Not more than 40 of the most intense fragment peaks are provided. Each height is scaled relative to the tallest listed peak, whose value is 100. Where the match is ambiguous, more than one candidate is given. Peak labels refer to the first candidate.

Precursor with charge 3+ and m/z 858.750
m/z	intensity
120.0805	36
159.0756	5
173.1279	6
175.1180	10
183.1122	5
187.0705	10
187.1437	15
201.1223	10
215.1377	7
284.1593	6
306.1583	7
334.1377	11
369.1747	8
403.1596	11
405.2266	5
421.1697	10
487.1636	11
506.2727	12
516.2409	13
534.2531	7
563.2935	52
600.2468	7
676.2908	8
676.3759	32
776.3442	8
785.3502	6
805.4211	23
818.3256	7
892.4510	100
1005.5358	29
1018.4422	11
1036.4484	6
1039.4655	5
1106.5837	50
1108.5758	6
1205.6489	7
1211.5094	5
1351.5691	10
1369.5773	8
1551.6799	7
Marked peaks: {"175.1180": "y1", "306.1583": "y2", "405.2266": "y3", "506.2727": "y4", "563.2935": "y5", "676.3759": "y6", "805.4211": "y7", "892.4510": "y8", "1005.5358": "y9", "1106.5837": "y10", "1205.6489": "y11", "187.0705": "b2", "334.1377": "b3", "421.1697": "b4", "534.2531": "b5", "1039.4655": "b9", "1211.5094": "b11", "1369.5773": "b13", "785.3502": "b15++", "403.1596": "b4-H2O", "516.2409": "b5-H2O", "1351.5691": "b13-H2O", "676.2908": "b13-H2O++", "1551.6799": "b15-H2O", "776.3442": "b15-H2O++", "159.0756": "a2", "173.1279": "int. SL-CO", "183.1122": "int. SL-H2O", "187.1437": "int. TI-CO", "201.1223": "int. SL", "215.1377": "int. TI", "120.0805": "immonium F"}
Rank 1: DAFSLFDKDGDGTVTISELGTVMR
Estimated probability: 99%
PTMs: none
Chemical formula: C111H176N28O40S
Monoisotopic mass: 2573.2319 Da
Share of listed intensity explained: 89%
Measured neutral mass: 2573.228 Da
Stretches of unproven order: D1-A2, F6-D9, G10-D11, G12-T13

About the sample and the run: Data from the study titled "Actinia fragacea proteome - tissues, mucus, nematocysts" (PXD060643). The sample originates from Actinia fragacea. Sample details: extract: SDT buffer protein extract, trypsin digest. The peptides result from digestion with trypsin. Fragmentation: HCD; instrument: Q Exactive HF.